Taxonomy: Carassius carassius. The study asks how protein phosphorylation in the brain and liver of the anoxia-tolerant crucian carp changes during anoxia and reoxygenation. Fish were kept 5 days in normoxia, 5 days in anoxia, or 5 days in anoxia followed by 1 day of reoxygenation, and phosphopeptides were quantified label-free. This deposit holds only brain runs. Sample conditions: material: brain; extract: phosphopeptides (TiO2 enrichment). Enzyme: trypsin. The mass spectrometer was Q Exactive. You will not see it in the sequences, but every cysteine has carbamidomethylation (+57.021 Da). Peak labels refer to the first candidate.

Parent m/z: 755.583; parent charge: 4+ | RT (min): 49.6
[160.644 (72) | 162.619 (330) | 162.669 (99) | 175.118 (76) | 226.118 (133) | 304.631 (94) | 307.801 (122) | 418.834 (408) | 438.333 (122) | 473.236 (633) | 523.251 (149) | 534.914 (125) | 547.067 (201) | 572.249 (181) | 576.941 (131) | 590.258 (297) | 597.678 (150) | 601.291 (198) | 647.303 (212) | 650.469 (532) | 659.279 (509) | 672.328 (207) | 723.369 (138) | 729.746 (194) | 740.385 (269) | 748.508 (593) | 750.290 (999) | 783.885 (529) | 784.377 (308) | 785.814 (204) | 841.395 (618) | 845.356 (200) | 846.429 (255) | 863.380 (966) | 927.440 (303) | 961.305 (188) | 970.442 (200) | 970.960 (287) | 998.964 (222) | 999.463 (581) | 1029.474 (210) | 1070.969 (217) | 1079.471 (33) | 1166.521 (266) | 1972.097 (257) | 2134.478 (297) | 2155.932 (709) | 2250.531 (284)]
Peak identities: 226.12 is internal GAP, 473.24 is y4, 572.25 is b5-H2O, 590.26 is b5, 601.29 is y6, 647.30 is y19+++, 672.33 is y7, 740.39 is y14++, 750.29 is b6, 783.89 is y15++, 841.40 is y16++, 845.36 is b7-H2O, 863.38 is b7, 970.44 is y19++, 998.96 is y20++, 1029.47 is y10, 1166.52 is y11
Top hit: HTSYTCICGSGNN[Deamidated]SSILHYGHAGAPNDK (70%); HTSYTCICGSGN[Deamidated]NSSILHYGHAGAPNDK (10%)